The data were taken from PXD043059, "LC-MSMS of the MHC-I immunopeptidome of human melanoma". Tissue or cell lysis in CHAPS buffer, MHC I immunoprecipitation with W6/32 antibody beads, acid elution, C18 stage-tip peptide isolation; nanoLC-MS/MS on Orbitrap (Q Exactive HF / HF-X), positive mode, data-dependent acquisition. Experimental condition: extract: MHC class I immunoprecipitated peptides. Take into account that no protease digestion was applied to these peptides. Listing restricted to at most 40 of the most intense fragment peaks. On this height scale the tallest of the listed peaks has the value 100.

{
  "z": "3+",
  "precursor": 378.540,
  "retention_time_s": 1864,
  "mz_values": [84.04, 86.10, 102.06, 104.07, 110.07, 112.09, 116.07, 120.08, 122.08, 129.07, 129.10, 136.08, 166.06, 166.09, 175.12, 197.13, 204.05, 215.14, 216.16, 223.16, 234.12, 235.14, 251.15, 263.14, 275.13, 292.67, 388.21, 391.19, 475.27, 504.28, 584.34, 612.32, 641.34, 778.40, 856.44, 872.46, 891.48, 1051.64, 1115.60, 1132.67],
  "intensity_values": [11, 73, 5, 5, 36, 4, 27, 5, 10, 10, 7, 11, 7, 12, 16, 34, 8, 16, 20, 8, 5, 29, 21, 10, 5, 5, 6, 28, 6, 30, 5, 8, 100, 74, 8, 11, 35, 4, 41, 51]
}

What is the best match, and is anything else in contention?
EILHHLSER (very strong, 99%)

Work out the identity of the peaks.
175.12 (y1), 391.19 (y3), 504.28 (y4), 641.34 (y5), 778.40 (y6), 891.48 (y7), 475.27 (b4-H2O), 612.32 (b5-H2O), 102.06 (a1), 215.14 (a2), 223.16 (internal LH-CO), 251.15 (internal LH), 275.13 (internal HH), 388.21 (internal LHH), 84.04 (immonium E-H2O), 86.10 (immonium L/I), 110.07 (immonium H), 112.09 (immonium R-NH3)

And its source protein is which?
HAUS augmin-like complex subunit 1 (HAUS1, Q96CS2), residues 35 to 43.

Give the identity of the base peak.
The peak at m/z 641.34 is the ion y5, which here means the last 5 residues (HLSER), charge 1+.